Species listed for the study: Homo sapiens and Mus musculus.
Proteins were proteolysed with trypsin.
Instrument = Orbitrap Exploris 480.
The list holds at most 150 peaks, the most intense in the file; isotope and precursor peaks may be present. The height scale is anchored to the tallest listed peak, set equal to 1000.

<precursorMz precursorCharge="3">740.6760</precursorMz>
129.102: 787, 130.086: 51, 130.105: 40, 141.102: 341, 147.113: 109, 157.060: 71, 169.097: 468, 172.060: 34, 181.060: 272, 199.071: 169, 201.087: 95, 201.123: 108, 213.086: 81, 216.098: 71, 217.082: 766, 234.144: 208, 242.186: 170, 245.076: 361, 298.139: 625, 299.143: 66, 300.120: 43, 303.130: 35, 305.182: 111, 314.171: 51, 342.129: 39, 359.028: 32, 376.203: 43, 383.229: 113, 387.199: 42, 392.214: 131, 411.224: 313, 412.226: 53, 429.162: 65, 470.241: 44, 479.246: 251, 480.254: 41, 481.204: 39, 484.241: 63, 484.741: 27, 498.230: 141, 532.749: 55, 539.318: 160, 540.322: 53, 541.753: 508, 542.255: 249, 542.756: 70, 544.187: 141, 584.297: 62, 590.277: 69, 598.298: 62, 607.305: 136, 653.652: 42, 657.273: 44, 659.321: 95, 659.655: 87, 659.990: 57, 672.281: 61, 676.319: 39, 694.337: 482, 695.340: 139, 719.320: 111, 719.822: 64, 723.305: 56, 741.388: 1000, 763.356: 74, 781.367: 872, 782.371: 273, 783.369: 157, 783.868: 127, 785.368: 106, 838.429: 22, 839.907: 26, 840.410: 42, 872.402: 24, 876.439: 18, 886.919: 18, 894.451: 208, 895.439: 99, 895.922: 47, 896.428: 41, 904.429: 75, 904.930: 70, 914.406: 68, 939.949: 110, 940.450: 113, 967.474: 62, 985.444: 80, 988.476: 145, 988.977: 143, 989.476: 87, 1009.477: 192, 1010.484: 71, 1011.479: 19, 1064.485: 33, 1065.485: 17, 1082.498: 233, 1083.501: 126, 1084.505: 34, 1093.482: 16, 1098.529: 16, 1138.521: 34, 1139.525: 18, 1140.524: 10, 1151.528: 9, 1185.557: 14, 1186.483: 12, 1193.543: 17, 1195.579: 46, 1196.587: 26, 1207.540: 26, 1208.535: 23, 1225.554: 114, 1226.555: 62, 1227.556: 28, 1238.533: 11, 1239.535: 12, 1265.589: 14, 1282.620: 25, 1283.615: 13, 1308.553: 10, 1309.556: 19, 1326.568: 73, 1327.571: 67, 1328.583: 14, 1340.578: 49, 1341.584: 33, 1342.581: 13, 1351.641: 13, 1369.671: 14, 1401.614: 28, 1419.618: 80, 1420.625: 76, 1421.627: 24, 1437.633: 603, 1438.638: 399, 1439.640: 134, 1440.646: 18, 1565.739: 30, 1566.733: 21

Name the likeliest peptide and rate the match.
DEPAELKPDSEDLSSQSSASK
Confidence: very strong, 99%
Also possible: none

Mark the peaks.
147.113 = y1; 234.144 = y2; 305.182 = y3; 392.214 = y4; 479.246 = y5; 607.305 = y6; 694.337 = y7; 781.367 = y8; 894.451 = y9; 1009.477 = y10; 1138.521 = y11; 1225.554 = y12; 1340.578 = y13; 1437.633 = y14; 719.320 = y14^2; 1565.739 = y15; 839.907 = y16^2; 904.429 = y17^2; 939.949 = y18^2; 988.476 = y19^2; 659.321 = y19^3; 245.076 = b2; 342.129 = b3; 1082.498 = b10; 541.753 = b10^2; 1326.568 = b12; 129.102 = y1-18; 130.086 = y1-17; 590.277 = y6-17; 676.319 = y7-18; 763.356 = y8-18; 876.439 = y9-18; 1207.540 = y12-18; 1419.618 = y14-18; 895.922 = y17-17^2; 1064.485 = b10-18; 532.749 = b10-18^2; 1308.553 = b12-18; 217.082 = a2; 141.102 = int. PA-28; 169.097 = int. PA; 201.087 = int. AE; 201.123 = int. LS; 213.086 = int. PD; 216.098 = int. SQ; 242.186 = int. LK; 298.139 = int. EPA; 300.120 = int. PDS; 303.130 = int. SSQ; 314.171 = int. AEL; 411.224 = int. PAEL; 429.162 = int. PDSE; 539.318 = int. PAELK; 544.187 = int. PDSED; 657.273 = int. PDSEDL; 130.105 = y1-18+i; 299.143 = int. EPA+i; 412.226 = int. PAEL+i; 480.254 = y5+i; 540.322 = int. PAELK+i; 542.255 = b10^2+i; 542.756 = b10^2+2i; 659.655 = y19^3+i; 659.990 = y19^3+2i; 695.340 = y7+i; 719.822 = y14^2+i; 782.371 = y8+i; 783.369 = y8+2i; 840.410 = y16^2+i; 896.428 = y17-17^2+i; 904.930 = y17^2+i; 940.450 = y18^2+i; 988.977 = y19^2+i; 989.476 = y19^2+2i; 1010.484 = y10+i; 1065.485 = b10-18+i; 1083.501 = b10+i; 1084.505 = b10+2i; 1139.525 = y11+i; 1140.524 = y11+2i; 1208.535 = y12-18+i; 1226.555 = y12+i; 1227.556 = y12+2i; 1327.571 = b12+i; 1328.583 = b12+2i; 1341.584 = y13+i; 1342.581 = y13+2i; 1420.625 = y14-18+i; 1421.627 = y14-18+2i; 1438.638 = y14+i; 1439.640 = y14+2i; 1440.646 = y14+3i; 1566.733 = y15+i